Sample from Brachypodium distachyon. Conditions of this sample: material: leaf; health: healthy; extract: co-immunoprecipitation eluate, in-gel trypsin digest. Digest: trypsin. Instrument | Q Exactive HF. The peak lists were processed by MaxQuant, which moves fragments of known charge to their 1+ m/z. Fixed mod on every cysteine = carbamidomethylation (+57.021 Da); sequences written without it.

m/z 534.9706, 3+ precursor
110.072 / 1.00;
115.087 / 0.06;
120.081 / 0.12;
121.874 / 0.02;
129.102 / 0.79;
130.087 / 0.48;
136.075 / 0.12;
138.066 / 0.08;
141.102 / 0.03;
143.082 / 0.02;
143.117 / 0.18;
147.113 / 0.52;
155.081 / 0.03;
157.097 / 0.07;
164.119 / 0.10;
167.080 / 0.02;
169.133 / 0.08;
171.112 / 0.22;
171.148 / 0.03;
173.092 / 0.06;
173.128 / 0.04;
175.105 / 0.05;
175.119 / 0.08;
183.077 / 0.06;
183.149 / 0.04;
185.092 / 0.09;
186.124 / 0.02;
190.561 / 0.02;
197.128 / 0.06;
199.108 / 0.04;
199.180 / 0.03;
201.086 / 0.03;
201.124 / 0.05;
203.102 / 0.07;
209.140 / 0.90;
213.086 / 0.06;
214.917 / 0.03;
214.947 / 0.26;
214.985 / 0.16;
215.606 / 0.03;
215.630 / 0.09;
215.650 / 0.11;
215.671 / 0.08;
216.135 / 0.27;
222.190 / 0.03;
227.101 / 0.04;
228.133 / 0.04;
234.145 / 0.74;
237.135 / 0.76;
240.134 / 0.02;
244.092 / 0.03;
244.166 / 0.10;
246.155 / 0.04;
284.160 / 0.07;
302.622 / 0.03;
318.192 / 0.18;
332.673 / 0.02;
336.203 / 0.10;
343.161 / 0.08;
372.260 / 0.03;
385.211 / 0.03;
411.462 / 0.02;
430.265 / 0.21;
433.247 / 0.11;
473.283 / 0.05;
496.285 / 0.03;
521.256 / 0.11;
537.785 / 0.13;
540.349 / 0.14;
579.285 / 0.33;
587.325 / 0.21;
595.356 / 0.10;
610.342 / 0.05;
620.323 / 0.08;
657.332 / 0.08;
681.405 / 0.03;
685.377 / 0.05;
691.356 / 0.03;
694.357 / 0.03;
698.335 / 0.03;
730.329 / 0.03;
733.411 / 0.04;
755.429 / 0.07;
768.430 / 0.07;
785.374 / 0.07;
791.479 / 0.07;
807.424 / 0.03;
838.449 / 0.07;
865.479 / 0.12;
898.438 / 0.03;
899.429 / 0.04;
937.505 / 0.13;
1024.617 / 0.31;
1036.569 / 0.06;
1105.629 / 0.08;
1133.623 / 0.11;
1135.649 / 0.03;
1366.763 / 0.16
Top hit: HVVQDLRPEVPVSK
Reliability: almost certain
Competing matches: none
PTMs: none; Molecular formula: C71H119N21O21; Precursor mass error: +0.6 ppm; Backbone bonds with an ion: 9 of 13; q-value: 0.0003; Species: Brachypodium distachyon; Neutral mass: 1601.890 Da
Peak assignments: {"y1+": 147.113, "y2+": 234.145, "y4+": 430.265, "y7+": 755.429, "y9+": 1024.617, "y12+": 1366.763, "y13++": 733.411, "b2+": 237.135, "b3+": 336.203, "b5+": 579.285, "b9++": 537.785, "b10++": 587.325, "b12++": 685.377, "y1-H2O+": 129.102, "y1-NH3+": 130.087, "y2-H2O+": 216.135, "b3-H2O+": 318.192, "a2+": 209.140, "internal VP-CO": 169.133, "internal VP": 197.128, "internal PE-CO": 199.108, "internal PE": 227.101, "internal VQ": 228.133, "internal QD": 244.092, "internal PVS": 284.160, "internal VQD": 343.161, "internal LRPE": 496.285, "immonium H": 110.072}